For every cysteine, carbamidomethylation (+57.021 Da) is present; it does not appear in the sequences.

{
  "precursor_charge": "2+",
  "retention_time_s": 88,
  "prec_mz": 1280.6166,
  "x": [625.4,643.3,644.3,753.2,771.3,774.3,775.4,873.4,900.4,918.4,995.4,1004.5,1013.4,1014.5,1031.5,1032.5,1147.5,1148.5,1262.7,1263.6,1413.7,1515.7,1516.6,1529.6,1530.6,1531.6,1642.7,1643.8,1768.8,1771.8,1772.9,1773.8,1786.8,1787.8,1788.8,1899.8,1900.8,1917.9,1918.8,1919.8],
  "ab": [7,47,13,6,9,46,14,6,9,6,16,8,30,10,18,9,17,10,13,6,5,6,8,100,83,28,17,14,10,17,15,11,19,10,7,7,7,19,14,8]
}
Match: TTDVTGTIELPEGVE(+14.02)MVMPGDNIK
Est. probability: 0.40
Could also be: something else (confidence 0.60)
Measured neutral mass: 2559.219 Da
Fragment annotation:
  625.4 y6-18
  643.3 y6
  644.3 y6 13C
  771.3 b8-18
  774.3 y7
  775.4 y7 13C
  873.4 y8
  900.4 b9-18
  918.4 b9
  1004.5 y9
  1013.4 b10-18
  1014.5 b10-18 13C
  1031.5 b10
  1032.5 b10 13C
  1147.5 y10
  1148.5 y10 13C
  1413.7 b14
  1529.6 y14
  1530.6 y14 13C
  1642.7 y15
  1643.8 y15 13C
  1768.8 b17-18
  1771.8 y16
  1772.9 y16 13C
  1786.8 b17
  1787.8 b17 13C
  1899.8 b18-18
  1917.9 b18
  1918.8 b18 13C

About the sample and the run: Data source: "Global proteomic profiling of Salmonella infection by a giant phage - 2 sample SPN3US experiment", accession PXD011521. Enzymatic digestion was performed using trypsin. Run on LTQ Orbitrap Velos. The fragment scans are low resolution (about ±0.5 m/z).